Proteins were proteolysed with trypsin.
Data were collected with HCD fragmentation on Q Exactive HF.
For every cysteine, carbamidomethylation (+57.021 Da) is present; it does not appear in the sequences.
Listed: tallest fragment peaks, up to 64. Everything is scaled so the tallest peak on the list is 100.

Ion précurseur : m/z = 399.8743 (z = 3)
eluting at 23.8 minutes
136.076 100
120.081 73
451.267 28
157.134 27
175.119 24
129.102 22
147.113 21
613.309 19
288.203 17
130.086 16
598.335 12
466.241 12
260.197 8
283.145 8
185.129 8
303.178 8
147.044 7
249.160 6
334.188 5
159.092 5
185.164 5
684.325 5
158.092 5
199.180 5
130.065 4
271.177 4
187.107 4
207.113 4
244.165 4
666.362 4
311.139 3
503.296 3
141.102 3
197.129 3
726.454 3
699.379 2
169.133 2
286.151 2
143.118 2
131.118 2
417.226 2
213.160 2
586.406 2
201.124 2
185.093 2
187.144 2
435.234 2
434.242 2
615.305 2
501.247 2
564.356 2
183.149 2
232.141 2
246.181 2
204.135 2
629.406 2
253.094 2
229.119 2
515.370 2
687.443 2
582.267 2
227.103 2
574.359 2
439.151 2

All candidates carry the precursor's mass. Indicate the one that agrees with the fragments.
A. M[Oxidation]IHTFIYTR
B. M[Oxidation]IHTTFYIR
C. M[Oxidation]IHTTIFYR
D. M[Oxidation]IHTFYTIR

B, namely M[Oxidation]IHTTFYIR. Counting the matched b and y ions gives 2 for A, 5 for B, 3 for C and 3 for D.

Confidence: confident, 99%
Labelled peaks: 175.119 y1 | 288.203 y2 | 451.267 y3 | 598.335 y4 | 699.379 y5 | 158.092 y1-17 | 271.177 y2-17 | 434.242 y3-17 | 197.129 b2-64 | 334.188 b3-64 | 435.234 b4-64 | 582.267 b5-18 | 283.145 internal-FY-28 | 311.139 internal-FY | 120.081 imm F | 136.076 imm Y